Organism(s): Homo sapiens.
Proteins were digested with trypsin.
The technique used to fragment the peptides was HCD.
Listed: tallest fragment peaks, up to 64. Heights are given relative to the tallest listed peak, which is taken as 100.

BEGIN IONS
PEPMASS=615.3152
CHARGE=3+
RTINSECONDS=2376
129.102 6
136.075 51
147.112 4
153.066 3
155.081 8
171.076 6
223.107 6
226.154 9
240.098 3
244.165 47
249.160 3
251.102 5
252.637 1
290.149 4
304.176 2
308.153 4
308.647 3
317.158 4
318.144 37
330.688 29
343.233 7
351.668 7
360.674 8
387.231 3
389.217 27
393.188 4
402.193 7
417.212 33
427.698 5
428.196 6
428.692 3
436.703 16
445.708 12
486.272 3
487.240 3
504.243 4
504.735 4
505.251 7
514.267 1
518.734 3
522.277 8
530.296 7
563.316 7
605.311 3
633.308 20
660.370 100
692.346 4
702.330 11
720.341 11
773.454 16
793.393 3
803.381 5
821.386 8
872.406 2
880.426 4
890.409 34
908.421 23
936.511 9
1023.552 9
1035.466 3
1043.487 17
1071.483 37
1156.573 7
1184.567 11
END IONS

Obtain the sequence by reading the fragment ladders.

Precursor record: m/z 615.3152 | charge 3+ | neutral mass 1842.924 Da.

The y series is read from the C-terminus and starts from water plus a proton (19.018):
y1 147.112: +128.094 = K
y2 244.165: +97.053 = P
y3 343.233: +99.068 = V
y5 563.316: +220.083 = a gap, perhaps G + Y
y6 660.370: +97.054 = P
y7 773.454: +113.084 = L/I
y8 936.511: +163.057 = Y
y9 1023.552: +87.041 = S
Between the last y ion and the whole peptide (MH+): 820.38 = residues left unassigned

b ions, from the N-terminus, starting at a proton (1.007):
b2 304.176: +303.169 = a gap, perhaps F + R
b4 505.251: +201.075 = a gap, perhaps N + S
b5 633.308: +128.057 = Q
b6 720.341: +87.033 = S
b7 821.386: +101.045 = T
b8 908.421: +87.035 = S
b9 1071.483: +163.062 = Y
b10 1184.567: +113.084 = L/I

That gives [gap 303.169][gap 201.075]QSTSYLP[gap 220.083]VPK; these steps do not settle the rest. Mass does not tell L from I, so L stands for either.

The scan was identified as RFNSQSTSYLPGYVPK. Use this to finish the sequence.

Gap 303.169 -> RF (303.170)
Gap 201.075 -> NS (201.075)
Gap 220.083 -> GY (220.085)
Total: 1842.926 Da calculated, 1842.924 Da from the precursor.

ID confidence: 0.99
Matched peaks: 660.370 [y6], 136.075 [imm(Y)], 244.165 [y2], 1071.483 [b9], 318.144 [PGY internal], 890.409 [b8-H2O], 417.212 [PGYV internal], 330.688 [y6++], 908.421 [b8], 633.308 [b5], 1043.487 [a9], 773.454 [y7], 445.708 [b8-H2O++], 720.341 [b6], 702.330 [b6-H2O], 1184.567 [b10], 226.154 [y2-H2O], 1023.552 [y9], 936.511 [y8], 155.081 [PG internal], 360.674 [b6++], 821.386 [b7], 351.668 [b6-H2O++], 402.193 [b7-H2O++], 505.251 [b4], 563.316 [y5], 1156.573 [a10], 343.233 [y3], 129.102 [y1-H2O], 223.107 [SY-CO internal], 803.381 [b7-H2O], 251.102 [SY internal], 147.112 [y1], 692.346 [a6], 880.426 [a8], 317.158 [b5++], 308.153 [b5-H2O++], 605.311 [a5], 487.240 [b4-H2O], 387.231 [y7++], 308.647 [b5-NH3++], 793.393 [a7], 304.176 [b2], 514.267 [PGYVP internal]